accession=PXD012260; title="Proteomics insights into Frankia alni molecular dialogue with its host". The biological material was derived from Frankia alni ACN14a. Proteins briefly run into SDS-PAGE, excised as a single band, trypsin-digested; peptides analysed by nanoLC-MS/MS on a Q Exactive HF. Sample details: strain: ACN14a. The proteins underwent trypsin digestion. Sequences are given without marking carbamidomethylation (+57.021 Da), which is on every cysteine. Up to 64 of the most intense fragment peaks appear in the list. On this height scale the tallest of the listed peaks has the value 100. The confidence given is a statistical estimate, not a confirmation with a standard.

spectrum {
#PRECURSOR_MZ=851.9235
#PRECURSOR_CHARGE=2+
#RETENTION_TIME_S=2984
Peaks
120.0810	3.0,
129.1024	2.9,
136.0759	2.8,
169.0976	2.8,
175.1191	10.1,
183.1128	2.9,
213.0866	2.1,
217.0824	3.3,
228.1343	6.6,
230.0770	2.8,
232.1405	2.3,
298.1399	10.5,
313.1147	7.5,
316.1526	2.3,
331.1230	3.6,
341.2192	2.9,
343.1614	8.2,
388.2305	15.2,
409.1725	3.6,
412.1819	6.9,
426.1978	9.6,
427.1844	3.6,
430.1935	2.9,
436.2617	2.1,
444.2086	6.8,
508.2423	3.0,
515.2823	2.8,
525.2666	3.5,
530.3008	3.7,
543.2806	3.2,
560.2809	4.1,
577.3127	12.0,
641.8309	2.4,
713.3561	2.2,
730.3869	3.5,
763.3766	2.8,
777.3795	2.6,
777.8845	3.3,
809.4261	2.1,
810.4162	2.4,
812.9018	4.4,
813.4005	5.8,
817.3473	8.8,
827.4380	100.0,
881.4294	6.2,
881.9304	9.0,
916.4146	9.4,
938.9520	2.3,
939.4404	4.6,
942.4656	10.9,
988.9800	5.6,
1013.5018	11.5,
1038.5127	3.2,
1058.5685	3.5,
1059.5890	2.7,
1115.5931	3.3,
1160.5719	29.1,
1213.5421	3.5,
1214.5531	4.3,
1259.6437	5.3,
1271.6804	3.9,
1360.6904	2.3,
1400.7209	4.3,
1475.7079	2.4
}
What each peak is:
| m/z | ion |
|---|---|
| 175.1191 | y1 |
| 388.2305 | y4 |
| 560.2809 | y6 |
| 730.3869 | y8 |
| 827.4380 | y9 |
| 942.4656 | y10 |
| 1013.5018 | y11 |
| 1160.5719 | y12 |
| 1259.6437 | y13 |
| 1360.6904 | y14 |
| 1475.7079 | y15 |
| 228.1343 | b2 |
| 343.1614 | b3 |
| 444.2086 | b4 |
| 543.2806 | b5 |
| 713.3561 | y8-NH3 |
| 809.4261 | y9-H2O |
| 810.4162 | y9-NH3 |
| 426.1978 | b4-H2O |
| 427.1844 | b4-NH3 |
| 525.2666 | b5-H2O |
| 515.2823 | a5 |
| 213.0866 | int(DP) |
| 217.0824 | int(DT) |
| 230.0770 | int(ND) |
| 298.1399 | int(DTV-H2O) |
| 313.1147 | int(NDT-H2O) |
| 316.1526 | int(DTV) |
| 331.1230 | int(NDT) |
| 430.1935 | int(NDTV) |
| 120.0810 | imm. F |
Interpretation: LNDTVFADPGLGDGGVR
Certainty: 0.99
Other candidates: none
Modifications: none
Monoisotopic mass: 1701.8322 Da
Error: +0.1 ppm
Share of listed intensity explained: 66%
Bond coverage: 11 of 16